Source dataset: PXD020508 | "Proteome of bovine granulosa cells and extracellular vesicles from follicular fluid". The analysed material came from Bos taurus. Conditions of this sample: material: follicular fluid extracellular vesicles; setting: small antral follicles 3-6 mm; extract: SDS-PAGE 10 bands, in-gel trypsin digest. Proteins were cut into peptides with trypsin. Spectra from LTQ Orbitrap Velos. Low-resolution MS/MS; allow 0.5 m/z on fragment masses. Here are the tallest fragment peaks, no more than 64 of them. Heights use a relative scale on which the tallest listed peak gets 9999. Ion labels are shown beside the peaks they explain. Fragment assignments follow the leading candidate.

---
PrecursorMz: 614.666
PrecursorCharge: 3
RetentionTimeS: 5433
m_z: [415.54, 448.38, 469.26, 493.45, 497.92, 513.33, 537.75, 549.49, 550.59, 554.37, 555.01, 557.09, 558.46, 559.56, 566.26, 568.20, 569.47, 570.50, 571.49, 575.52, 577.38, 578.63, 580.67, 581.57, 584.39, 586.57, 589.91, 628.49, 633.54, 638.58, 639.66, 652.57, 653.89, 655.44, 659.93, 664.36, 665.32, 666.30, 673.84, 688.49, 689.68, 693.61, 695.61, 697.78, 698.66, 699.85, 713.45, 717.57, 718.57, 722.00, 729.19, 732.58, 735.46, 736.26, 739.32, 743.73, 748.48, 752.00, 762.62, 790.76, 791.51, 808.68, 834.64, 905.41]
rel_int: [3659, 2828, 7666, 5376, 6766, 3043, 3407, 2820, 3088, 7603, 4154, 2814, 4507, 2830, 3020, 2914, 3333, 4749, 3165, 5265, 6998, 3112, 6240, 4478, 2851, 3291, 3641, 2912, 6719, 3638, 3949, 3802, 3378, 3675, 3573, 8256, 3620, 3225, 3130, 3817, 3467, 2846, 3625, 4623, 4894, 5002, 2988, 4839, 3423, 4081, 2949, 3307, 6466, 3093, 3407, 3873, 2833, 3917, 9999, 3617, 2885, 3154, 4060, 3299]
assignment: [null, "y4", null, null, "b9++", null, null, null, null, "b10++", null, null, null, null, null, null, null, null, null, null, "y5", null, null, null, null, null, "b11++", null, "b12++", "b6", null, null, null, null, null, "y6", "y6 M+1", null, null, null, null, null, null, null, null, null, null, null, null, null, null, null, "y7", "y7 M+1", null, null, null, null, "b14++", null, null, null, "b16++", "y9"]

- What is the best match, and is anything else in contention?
  GLRTPLWIGLASEEGSR (99%)

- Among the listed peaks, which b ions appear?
  b6, b9, b10, b11, b12, b14 and b16.